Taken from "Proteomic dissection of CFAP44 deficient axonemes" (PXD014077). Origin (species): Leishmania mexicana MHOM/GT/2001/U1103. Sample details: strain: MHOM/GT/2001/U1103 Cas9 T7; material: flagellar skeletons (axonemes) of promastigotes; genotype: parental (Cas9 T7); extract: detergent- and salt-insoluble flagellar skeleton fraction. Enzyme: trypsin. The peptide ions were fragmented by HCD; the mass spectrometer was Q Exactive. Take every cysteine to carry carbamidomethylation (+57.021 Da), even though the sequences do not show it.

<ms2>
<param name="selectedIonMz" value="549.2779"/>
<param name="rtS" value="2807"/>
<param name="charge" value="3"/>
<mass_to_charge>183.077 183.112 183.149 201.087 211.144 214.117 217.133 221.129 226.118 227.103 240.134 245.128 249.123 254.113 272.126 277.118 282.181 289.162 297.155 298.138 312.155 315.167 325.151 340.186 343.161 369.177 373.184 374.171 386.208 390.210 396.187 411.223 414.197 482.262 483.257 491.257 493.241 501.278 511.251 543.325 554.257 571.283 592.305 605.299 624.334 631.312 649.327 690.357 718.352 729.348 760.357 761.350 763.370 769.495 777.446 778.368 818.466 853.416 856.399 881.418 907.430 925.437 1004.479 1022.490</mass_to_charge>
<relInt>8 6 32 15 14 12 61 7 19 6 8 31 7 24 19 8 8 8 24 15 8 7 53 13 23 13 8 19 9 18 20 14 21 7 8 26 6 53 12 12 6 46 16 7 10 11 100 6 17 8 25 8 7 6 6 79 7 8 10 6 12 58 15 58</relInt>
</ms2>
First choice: EAAAAPLPFEGTTTNR, very high
Molecular formula: C71H112N20O25
Cleavages seen: 13 of 15
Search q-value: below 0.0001
Stretches of unproven order: E1-A2, N15-R16
Peak assignments: 183.077 (b2-H2O), 183.149 (internal PL-CO), 201.087 (b2), 211.144 (internal PL), 214.117 (internal AAA), 217.133 (internal PF-CO), 240.134 (internal AAP), 245.128 (internal PF), 249.123 (internal FE-CO), 254.113 (b3-H2O), 272.126 (b3), 277.118 (internal FE), 282.181 (internal APL), 289.162 (y2), 315.167 (a4), 325.151 (b4-H2O), 343.161 (b4), 373.184 (y3-NH3), 374.171 (internal PFE), 390.210 (y3), 396.187 (b5-H2O), 414.197 (b5), 483.257 (a6), 491.257 (y4), 493.241 (b6-H2O), 511.251 (b6), 592.305 (y5), 624.334 (b7), 631.312 (y6-H2O), 649.327 (y6), 760.357 (y7-H2O), 778.368 (y7), 907.430 (y8-H2O), 925.437 (y8), 1004.479 (y9-H2O), 1022.490 (y9)